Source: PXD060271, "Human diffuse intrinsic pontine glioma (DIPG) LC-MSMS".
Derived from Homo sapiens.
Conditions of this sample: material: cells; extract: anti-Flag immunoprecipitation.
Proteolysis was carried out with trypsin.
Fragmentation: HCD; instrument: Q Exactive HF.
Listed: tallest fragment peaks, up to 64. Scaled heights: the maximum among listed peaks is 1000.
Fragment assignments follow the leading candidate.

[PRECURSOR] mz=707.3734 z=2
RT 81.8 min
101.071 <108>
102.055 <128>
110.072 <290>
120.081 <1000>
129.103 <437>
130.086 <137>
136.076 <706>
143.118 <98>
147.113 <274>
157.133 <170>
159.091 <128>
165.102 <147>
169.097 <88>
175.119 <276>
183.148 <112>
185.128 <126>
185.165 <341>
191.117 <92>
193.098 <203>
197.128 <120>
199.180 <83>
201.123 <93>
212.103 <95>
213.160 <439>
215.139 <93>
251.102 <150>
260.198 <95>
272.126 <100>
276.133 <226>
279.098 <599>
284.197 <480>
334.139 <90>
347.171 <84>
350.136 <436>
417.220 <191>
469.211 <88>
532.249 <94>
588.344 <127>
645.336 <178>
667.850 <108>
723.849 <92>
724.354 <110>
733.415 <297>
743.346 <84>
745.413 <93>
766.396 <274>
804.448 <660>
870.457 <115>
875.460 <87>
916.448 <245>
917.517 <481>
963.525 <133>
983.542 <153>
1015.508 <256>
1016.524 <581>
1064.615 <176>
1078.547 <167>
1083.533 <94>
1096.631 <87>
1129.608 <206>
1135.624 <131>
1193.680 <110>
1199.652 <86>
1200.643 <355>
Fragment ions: 120.081: F immonium, 129.103: y1-H2O, 130.086: y1-NH3, 136.076: Y immonium, 147.113: y1, 251.102: a2, 260.198: y2, 279.098: b2, 334.139: DAF internal, 350.136: b3, 733.415: y6, 804.448: y7, 1064.615: y9
Assignment: YDAFLASE[Carbamidomethyl]SLIK - more likely than not
Precursor neutral mass: 1412.732 Da